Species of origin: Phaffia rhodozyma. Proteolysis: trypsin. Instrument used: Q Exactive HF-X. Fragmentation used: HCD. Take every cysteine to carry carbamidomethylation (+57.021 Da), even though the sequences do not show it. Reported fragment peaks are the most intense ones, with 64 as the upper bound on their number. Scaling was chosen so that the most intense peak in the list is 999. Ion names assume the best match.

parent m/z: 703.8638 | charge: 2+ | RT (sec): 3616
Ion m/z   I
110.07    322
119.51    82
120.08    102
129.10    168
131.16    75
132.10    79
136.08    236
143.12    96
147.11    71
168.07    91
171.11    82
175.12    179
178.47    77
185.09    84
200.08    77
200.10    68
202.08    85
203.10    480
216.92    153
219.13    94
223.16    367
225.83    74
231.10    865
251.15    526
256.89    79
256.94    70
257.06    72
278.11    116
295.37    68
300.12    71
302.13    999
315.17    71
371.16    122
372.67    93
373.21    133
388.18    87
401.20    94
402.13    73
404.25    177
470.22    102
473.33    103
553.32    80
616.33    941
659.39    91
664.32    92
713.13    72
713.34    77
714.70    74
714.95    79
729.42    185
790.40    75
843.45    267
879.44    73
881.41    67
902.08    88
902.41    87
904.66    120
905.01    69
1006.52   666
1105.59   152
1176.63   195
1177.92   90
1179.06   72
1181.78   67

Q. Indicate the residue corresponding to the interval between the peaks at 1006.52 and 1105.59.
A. Subtraction gives 99.07, which matches the residue mass of valine (V) (99.07).

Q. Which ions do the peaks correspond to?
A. 147.11 (y1), 404.25 (y4), 616.33 (y6), 729.42 (y7), 843.45 (y8), 1006.52 (y9), 1105.59 (y10), 1176.63 (y11), 231.10 (b2), 302.13 (b3), 401.20 (b4), 129.10 (y1-H2O), 203.10 (a2), 373.21 (a4), 143.12 (AV-CO internal), 171.11 (AV internal), 278.11 (YN internal), 300.12 (PDS internal), 371.16 (PDSA internal), 470.22 (PDSAV internal), 136.08 (Imm-Y)

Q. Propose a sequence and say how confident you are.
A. TEAVYNIPDSAVK
Estimated confidence: 0.99

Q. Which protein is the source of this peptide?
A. Puromycin-sensitive aminopeptidase and related aminopeptidases (A0A0F7SL58), residues 108 to 120.

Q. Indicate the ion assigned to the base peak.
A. The annotation at m/z 302.13 is b3, which stands for the first 3 residues (TEA), charge 1+.